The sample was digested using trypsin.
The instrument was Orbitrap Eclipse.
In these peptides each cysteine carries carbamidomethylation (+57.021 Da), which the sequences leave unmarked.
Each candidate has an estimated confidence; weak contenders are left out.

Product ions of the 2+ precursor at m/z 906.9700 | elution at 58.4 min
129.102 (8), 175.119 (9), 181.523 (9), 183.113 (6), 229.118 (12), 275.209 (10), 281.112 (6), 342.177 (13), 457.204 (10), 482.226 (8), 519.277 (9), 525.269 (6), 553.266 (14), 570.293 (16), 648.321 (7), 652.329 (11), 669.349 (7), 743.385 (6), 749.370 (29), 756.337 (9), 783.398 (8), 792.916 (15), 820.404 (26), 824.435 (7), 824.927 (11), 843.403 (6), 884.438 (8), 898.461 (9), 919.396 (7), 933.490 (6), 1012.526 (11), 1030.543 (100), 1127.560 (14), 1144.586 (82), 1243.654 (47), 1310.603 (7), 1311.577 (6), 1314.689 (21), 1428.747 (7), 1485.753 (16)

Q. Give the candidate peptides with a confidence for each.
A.
1) LDVGNAVNPLATEEDKK (very strong)

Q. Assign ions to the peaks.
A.
m/z 129.10: y1-18
m/z 229.12: b2
m/z 275.21: y2
m/z 342.18: int(VGNA)
m/z 482.23: b5-17
m/z 519.28: y4
m/z 553.27: b6-17
m/z 570.29: b6
m/z 648.32: y5
m/z 652.33: b7-17
m/z 669.35: b7
m/z 743.39: y14(2+)
m/z 749.37: y6
m/z 783.40: b8
m/z 792.92: y15(2+)
m/z 820.40: y7
m/z 898.46: p-17(2+)
m/z 933.49: y8
m/z 1012.53: y9-18
m/z 1030.54: y9
m/z 1127.56: y10-17
m/z 1144.59: y10
m/z 1243.65: y11
m/z 1314.69: y12
m/z 1428.75: y13
m/z 1485.75: y14